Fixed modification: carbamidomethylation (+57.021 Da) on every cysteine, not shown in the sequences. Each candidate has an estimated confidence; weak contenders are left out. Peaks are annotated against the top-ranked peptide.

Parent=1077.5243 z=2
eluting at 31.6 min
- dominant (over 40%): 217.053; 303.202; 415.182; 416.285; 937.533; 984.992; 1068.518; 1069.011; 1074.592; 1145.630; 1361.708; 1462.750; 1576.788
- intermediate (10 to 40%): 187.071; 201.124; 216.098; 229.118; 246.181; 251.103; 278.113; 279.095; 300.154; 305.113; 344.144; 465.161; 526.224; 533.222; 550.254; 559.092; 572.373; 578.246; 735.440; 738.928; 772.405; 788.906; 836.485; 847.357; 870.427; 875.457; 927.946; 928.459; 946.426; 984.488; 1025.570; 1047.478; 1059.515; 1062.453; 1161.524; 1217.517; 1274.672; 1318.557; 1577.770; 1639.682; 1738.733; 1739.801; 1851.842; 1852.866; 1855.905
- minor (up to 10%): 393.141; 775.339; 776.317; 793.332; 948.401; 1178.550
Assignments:
m/z 246.181: y2 +VK
m/z 303.202: y3 +G
m/z 416.285: y4 +I
m/z 572.373: y6 +GV
m/z 735.440: y7 +Y
m/z 836.485: y8 +T
m/z 937.533: y9 +T
m/z 1074.592: y10 +H
m/z 1145.630: y11 +A
m/z 1274.672: y12 +E
m/z 1361.708: y13 +S
m/z 1462.750: y14 +T
m/z 1576.788: y15 +N
m/z 788.906: y15 2+
m/z 870.427: y16 2+ +Y
m/z 927.946: y17 2+ +D
m/z 984.488: y18 2+ +I
m/z 187.071: b2 +AD
m/z 300.154: b3 +I
m/z 415.182: b4 +D
m/z 578.246: b5 +Y
m/z 793.332: b7 +NT
m/z 1217.517: b11
m/z 1318.557: b12 +T
m/z 1639.682: b15 +TYG
m/z 1851.842: b17 +VI
m/z 776.317: b7-NH3
m/z 946.426: b18-NH3 2+
m/z 550.254: a5
m/z 1068.518: prec-H2O 2+
m/z 1069.011: prec-NH3 2+
m/z 201.124: int DI-CO
m/z 216.098: int NT
m/z 229.118: int DI
m/z 251.103: int DY-CO
m/z 278.113: int YN
m/z 279.095: int DY
m/z 344.144: int DID
m/z 393.141: int DYN
m/z 984.992: y18 2+ 13C
Suggested sequence: ADIDYNTSEAHTTYGVIGVK
Posterior probability: 70%
Alternatives: ADIDYNTSEAHTTYGVLGVK - 25%

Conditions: Sample conditions: method: data-dependent acquisition. The proteins were cleaved with trypsin. Fragmentation used: HCD.